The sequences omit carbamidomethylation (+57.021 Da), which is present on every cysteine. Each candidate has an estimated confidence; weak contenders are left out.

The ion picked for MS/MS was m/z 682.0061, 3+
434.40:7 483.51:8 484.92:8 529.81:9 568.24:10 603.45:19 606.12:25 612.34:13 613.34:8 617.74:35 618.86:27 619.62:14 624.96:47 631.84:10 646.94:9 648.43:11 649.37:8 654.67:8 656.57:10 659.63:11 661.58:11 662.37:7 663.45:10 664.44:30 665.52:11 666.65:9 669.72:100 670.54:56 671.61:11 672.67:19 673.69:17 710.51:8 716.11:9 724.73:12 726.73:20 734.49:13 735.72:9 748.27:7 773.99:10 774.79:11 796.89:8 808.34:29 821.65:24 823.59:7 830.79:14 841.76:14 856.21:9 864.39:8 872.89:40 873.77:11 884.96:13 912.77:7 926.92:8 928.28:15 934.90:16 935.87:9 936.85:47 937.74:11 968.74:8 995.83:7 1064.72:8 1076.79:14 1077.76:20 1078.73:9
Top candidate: TGLLFSDQTLFSGDQASTR
Confidence in the match: 0.90
Mods: none
Chemical formula: C88H138N24O32
Calculated mass: 2042.9909 Da
Explained intensity: 10%
Bond coverage: 4 of 18
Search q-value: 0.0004
Protein's organism: Selaginella moellendorffii
Peak labels: 434.40 -> y4, 968.74 -> y9, 484.92 -> y9++, 830.79 -> y15++, 1076.79 -> b10, 841.76 -> b16++, 734.49 -> y7 or b7, 821.65 -> y8 or y15-H2O++

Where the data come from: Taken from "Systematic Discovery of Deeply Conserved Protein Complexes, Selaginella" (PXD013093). Source organism: Selaginella moellendorffii. Sample details: run type: fraction series; material: green tissue; extract: native protein extract, size exclusion chromatography; fraction: SEC fraction 30. Enzymatic digestion was performed using trypsin. The experiment used Orbitrap Fusion Lumos as its mass spectrometer. The fragment scans are low resolution (about ±0.5 m/z).